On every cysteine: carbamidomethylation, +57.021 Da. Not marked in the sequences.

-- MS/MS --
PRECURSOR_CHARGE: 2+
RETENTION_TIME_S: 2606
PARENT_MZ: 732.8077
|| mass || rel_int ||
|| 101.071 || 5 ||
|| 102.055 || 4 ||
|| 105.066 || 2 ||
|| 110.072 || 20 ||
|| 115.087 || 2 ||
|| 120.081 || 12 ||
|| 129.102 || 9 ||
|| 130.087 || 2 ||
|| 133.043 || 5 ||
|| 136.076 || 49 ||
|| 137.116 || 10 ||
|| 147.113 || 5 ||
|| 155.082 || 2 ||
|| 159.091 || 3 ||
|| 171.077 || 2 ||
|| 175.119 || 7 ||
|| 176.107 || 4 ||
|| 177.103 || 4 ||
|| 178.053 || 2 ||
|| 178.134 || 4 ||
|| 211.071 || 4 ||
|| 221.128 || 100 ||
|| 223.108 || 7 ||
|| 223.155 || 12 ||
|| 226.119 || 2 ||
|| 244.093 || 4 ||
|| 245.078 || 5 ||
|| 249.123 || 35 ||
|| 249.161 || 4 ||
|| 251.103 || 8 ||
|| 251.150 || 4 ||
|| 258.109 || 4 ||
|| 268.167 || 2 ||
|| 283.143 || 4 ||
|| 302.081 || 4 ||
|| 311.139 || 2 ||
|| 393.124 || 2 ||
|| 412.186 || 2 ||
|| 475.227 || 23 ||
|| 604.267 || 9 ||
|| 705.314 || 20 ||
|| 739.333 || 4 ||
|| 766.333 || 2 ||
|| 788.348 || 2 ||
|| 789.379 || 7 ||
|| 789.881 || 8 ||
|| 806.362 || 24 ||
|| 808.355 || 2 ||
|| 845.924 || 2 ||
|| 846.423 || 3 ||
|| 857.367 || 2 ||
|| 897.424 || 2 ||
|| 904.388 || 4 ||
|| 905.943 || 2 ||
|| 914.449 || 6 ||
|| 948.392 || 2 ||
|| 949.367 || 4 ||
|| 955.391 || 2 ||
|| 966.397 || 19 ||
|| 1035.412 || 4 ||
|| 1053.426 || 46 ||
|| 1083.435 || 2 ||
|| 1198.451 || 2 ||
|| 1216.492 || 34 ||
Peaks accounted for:
- imm(Q), 101.071
- imm(E), 102.055
- imm(F), 120.081
- imm(C(cam)), 133.043
- imm(Y), 136.076
- a2+, 221.128
- internal YS-CO, 223.108
- y2-H2O+, 244.093
- y2-NH3+, 245.078
- b2+, 249.123
- internal YS, 251.103
- internal FY-CO, 283.143
- internal FY, 311.139
- b3+, 412.186
- y4+, 475.227
- y5+, 604.267
- y6+, 705.314
- y7-H2O+, 788.348
- y7+, 806.362
- y8-H2O+, 948.392
- y8-NH3+, 949.367
- y8+, 966.397
- y9-H2O+, 1035.412
- y9+, 1053.426
- y10+, 1216.492
Match: TFYSCTTEGRQD
Confidence: 99%
Calculated mass: 1463.5987 Da
Error: +1.5 ppm
Intensity explained: 73%
Bonds covered: 7 of 11
Source protein: Fibronectin (FN1, P02751)
Location: 370-381
Taxon: Homo sapiens

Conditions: Material from Homo sapiens was analysed. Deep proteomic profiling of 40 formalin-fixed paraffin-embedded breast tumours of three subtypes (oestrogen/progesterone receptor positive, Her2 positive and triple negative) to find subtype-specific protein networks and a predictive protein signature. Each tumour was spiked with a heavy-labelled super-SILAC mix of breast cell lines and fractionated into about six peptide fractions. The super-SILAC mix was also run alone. Conditions of this sample: material: breast tumour tissue (FFPE) spiked with super-SILAC mix. Fragmented using HCD.